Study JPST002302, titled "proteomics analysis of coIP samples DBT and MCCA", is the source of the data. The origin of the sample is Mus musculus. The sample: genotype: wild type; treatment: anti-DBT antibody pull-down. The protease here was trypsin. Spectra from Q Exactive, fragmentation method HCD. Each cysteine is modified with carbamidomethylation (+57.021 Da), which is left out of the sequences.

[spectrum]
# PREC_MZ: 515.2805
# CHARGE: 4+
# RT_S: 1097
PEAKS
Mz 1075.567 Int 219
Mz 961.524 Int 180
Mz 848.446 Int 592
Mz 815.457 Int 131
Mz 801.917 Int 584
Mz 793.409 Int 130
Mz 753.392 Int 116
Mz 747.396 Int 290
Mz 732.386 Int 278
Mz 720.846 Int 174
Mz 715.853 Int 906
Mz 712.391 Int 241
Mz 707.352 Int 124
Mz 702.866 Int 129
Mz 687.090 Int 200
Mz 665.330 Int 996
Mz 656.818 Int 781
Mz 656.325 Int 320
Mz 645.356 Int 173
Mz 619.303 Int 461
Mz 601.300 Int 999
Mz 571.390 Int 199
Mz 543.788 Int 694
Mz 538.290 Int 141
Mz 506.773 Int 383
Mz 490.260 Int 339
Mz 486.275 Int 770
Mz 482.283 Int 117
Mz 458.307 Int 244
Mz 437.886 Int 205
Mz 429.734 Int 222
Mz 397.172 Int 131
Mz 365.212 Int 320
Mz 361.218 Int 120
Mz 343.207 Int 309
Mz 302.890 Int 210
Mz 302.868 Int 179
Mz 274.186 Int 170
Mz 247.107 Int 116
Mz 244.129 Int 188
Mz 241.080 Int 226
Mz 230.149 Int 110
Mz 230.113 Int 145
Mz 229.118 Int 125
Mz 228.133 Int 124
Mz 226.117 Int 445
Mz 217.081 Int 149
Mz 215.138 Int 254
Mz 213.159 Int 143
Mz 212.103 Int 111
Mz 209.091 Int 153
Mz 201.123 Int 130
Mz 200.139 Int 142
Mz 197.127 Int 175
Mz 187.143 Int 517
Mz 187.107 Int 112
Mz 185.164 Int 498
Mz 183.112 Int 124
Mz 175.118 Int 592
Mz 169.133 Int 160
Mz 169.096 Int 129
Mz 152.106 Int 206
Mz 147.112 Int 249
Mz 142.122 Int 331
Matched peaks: 175.118: y1 +R; 361.218: y3 +VS; 490.260: y4 +E; 619.303: y5 +E; 747.396: y6 +K; 848.446: y7 +T; 961.524: y8 +I; 1075.567: y9 +N; 538.290: y9++; 645.356: y11++ +TL; 702.866: y12++ +D; 753.392: y13++ +T; 801.917: y14++ +P; 213.159: b2 +VI; 343.207: y3-H2O; 793.409: y14-NH3++; 185.164: a2
Leading candidate: VIDKPTDTLNITKEEVSR (confident, 99%)
Modified residues: none | Chemical formula: C88H152N24O32 | Monoisotopic mass: 2057.1004 Da | Mass error: -3.7 ppm | Explained intensity: 27% | Bonds covered: 13 of 17 | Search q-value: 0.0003 | Precursor neutral mass: 2057.093 Da | Residues whose order the peaks leave open: V1-I2, D3-K4, T8-L9, V16-S17